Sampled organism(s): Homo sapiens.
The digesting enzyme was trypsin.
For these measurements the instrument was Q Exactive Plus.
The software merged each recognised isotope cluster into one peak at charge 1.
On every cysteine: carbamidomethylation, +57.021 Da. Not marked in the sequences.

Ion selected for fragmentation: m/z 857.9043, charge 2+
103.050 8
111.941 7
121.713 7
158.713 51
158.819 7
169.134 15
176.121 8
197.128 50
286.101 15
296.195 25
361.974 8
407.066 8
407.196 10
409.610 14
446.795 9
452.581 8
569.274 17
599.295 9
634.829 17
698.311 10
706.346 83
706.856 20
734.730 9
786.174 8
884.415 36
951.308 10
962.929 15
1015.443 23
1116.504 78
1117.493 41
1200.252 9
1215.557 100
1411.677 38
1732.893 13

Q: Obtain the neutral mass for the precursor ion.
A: 1713.794 Da, which is the difference m/z − 1.00728 multiplied by 2.

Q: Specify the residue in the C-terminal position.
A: Lysine (K).

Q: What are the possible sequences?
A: SSEPVVTMSVEYQMK (0.99)

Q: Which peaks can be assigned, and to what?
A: 169.134 (internal PV-CO), 197.128 (internal PV), 286.101 (b3-H2O), 296.195 (internal PVV), 569.274 (y4), 599.295 (b6), 698.311 (y5), 706.346 (y12^2), 884.415 (y7), 1015.443 (y8), 1116.504 (y9), 1215.557 (y10), 1411.677 (y12)

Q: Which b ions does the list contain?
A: b6.